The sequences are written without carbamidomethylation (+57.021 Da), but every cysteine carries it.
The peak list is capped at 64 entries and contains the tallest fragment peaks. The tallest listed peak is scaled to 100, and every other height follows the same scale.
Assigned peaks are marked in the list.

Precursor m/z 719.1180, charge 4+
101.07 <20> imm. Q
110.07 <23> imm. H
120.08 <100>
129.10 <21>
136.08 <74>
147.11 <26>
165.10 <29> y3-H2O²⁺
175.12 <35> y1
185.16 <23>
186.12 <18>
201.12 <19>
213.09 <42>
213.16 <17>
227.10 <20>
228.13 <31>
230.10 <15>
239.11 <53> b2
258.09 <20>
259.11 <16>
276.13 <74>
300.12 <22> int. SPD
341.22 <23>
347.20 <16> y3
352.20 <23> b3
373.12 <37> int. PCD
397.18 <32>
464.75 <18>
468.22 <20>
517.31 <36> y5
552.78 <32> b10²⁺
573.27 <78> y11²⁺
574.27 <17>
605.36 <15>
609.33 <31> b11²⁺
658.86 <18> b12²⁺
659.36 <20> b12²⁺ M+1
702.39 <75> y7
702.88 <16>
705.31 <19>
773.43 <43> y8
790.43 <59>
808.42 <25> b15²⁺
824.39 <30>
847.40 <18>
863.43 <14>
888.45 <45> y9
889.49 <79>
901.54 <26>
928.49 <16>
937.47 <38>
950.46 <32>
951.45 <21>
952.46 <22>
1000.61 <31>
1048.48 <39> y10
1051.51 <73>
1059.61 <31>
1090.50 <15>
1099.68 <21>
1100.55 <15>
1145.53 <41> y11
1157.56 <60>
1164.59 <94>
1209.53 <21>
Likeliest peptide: THLSALVNHMIVSPDLPCDAGQGLTAR (very high)
Molecular formula: C122H201N37O39S2
Error: +3.7 ppm
Bond coverage: 14 of 26
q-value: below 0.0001
From protein: Small G protein signaling modulator 1 (SGSM1, Q2NKQ1)
Protein positions: 566-592
Protein's organism: Homo sapiens
Residues the ladder does not order: T1-H2, S4-M10, S13-D15, G21-Q22, G23-L24, T25-A26

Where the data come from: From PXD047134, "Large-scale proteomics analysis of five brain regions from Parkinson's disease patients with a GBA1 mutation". Species sampled: Homo sapiens. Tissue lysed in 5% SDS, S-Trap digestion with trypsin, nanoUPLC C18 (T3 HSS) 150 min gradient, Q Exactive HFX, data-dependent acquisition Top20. Recorded for this sample: material: brain tissue; clinical group: idiopathic Parkinson's disease. enzyme=trypsin. Ion dissociation was performed by HCD.